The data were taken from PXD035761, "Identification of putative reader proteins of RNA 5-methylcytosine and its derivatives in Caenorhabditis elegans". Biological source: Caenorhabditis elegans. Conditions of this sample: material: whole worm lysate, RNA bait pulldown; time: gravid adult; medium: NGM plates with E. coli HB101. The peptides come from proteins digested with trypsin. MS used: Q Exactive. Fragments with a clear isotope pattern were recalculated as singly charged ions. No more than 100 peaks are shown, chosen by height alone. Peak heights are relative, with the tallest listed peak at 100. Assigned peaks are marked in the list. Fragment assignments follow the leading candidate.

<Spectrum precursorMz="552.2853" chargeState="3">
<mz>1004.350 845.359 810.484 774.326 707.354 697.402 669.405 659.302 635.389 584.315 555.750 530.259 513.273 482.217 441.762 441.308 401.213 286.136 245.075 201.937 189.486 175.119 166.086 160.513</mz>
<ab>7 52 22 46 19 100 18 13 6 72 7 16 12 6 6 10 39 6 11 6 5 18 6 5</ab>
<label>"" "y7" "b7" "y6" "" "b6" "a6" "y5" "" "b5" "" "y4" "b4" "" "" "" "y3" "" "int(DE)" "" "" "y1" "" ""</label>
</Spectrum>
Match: NRLEALLADEEPER
Confidence in the match: almost certain
Formula: C69H115N21O26 | Mass error: +1.1 ppm | Matched intensity: 82% | Backbone bonds with an ion: 9 of 13 | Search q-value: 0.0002 | Observed mass: 1653.834 Da | Order not shown by the fragments: N1-E4, P12-E13